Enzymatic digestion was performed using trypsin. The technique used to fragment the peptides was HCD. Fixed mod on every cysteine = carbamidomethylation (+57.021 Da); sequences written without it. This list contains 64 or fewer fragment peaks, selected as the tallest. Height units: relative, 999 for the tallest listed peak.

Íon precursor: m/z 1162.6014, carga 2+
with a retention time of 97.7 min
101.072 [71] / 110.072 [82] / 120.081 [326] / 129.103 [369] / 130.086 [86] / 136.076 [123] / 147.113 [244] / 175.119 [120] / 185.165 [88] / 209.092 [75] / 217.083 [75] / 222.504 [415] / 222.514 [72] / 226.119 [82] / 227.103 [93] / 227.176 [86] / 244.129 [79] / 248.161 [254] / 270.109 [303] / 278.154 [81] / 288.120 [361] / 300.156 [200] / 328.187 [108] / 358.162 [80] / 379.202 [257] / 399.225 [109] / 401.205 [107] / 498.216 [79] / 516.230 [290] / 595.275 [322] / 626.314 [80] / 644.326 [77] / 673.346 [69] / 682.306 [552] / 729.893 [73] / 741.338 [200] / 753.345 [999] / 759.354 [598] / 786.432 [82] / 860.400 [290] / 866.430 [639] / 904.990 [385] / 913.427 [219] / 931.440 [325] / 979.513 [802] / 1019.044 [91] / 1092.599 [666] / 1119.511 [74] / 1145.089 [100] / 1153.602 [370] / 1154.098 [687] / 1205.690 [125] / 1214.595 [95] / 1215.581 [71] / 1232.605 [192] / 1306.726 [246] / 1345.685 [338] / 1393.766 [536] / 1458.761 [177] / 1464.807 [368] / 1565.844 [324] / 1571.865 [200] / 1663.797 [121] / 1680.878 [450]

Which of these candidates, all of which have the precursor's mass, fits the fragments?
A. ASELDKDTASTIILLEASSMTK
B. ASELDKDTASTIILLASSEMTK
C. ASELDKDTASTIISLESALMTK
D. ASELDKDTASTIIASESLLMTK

B.

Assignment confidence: very strong, 99%
Labelled peaks: 129.103 y1-H2O | 130.086 y1-NH3 | 147.113 y1 | 217.083 internal SE | 227.176 internal II | 244.129 internal DK | 248.161 y2 | 270.109 b3-H2O | 288.120 b3 | 358.162 internal ELD | 379.202 y3 | 401.205 b4 | 498.216 b5-H2O | 516.230 b5 | 595.275 y5 | 626.314 b6-H2O | 644.326 b6 | 673.346 b13^2 | 682.306 y6 | 729.893 b14^2 | 741.338 b7-H2O | 753.345 y7 | 759.354 b7 | 786.432 b15^2 | 860.400 b8 | 866.430 y8 | 904.990 y17^2 | 913.427 b9-H2O | 931.440 b9 | 979.513 y9 | 1019.044 y19^2 | 1092.599 y10 | 1119.511 b11 | 1153.602 parent-H2O^2 | 1154.098 parent-NH3^2 | 1205.690 y11 | 1214.595 b12-H2O | 1215.581 b12-NH3 | 1232.605 b12 | 1306.726 y12 | 1345.685 b13 | 1393.766 y13 | 1458.761 b14 | 1464.807 y14 | 1565.844 y15 | 1571.865 b15 | 1680.878 y16